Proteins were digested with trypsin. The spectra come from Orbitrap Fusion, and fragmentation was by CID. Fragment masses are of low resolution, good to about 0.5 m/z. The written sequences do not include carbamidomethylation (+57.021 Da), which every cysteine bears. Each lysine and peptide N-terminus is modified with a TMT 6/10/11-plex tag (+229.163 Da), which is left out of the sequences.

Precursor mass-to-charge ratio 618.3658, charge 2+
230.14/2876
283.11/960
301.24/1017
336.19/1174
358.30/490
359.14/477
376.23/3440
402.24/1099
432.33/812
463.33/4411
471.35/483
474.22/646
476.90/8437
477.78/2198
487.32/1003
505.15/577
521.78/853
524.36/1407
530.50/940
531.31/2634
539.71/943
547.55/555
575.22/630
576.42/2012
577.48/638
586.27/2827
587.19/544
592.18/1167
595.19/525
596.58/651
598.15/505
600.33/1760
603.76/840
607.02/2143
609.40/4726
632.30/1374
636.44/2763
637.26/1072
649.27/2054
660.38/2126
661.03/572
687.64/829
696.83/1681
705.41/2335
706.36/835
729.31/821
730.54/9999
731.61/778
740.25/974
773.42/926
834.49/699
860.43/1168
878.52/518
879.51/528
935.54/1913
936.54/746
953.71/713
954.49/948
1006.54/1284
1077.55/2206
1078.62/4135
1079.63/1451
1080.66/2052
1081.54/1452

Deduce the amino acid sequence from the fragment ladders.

The neutral mass of the precursor (m/z 618.3658, 2+) is 1234.717 Da.

y series, C-terminal end first, starting from the mass of water plus a proton (19.018):
y1 376.23: +357.21 = K(+229.16)
y2 463.33: +87.10 = S
y3 576.42: +113.09 = L/I
y4 705.41: +128.99 = E
y5 834.49: +129.08 = E
y6 935.54: +101.05 = T
Final y -> MH+: 300.18 = A with the terminal +229.16

b series, N-terminal residue first, counted from a proton (1.007):
b1 301.24: +300.23 = A with the terminal +229.16
b2 402.24: +101.00 = T
b3 531.31: +129.07 = E
b4 660.38: +129.07 = E
b5 773.42: +113.04 = L/I
b6 860.43: +87.01 = S
Delta mass, final b ion to full peptide (MH+ minus water): 357.28 = K(+229.16)

The match is ATEEISK (calculated mass 1234.717 Da). These steps cannot tell L from I.

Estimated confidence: almost certain, 99%
Peak annotations: 376.23 is y1+, 463.33 is y2+, 576.42 is y3+, 705.41 is y4+, 834.49 is y5+, 935.54 is y6+, 301.24 is b1+, 402.24 is b2+, 531.31 is b3+, 660.38 is b4+, 773.42 is b5+, 860.43 is b6+, 358.30 is y1-H2O+, 609.40 is prec-H2O++, 577.48 is y3+ 13C, 706.36 is y4+ 13C, 936.54 is y6+ 13C